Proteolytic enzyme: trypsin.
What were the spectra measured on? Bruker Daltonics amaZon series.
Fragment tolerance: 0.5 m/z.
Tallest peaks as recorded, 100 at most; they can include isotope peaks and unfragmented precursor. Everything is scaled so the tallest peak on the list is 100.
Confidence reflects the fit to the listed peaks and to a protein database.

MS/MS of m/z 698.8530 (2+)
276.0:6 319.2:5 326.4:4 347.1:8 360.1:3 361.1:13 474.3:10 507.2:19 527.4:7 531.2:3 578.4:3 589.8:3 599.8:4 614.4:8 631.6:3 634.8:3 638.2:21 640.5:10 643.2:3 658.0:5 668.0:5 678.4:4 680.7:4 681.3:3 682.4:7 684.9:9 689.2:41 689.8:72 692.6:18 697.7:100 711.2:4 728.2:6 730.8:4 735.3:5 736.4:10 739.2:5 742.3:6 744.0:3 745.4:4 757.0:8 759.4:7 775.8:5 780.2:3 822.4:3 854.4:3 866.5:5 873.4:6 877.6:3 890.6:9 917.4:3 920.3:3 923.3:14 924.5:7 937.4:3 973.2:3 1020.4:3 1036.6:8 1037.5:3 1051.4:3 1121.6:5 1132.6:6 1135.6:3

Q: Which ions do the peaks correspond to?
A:
276.0  y2
347.1  y3
361.1  b3
474.3  b4
507.2  y4
531.2  b5
638.2  y5
689.8  precursor-H2O(2+)
742.3  b7-NH3
759.4  b7
873.4  b8-NH3
923.3  y8
924.5  y8+i
1036.6  y9
1037.5  y9+i
1121.6  b10
1135.6  y10

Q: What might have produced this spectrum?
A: FNVIGEVMC(cam)ATR
ID confidence: 99%

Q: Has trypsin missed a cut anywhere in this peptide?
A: None present.

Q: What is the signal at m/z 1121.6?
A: m/z 1121.6 is b10: the first 10 residues (FNVIGEVMCA), charge 1+.

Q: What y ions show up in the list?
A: y2, y3, y4, y5, y8, y9 and y10.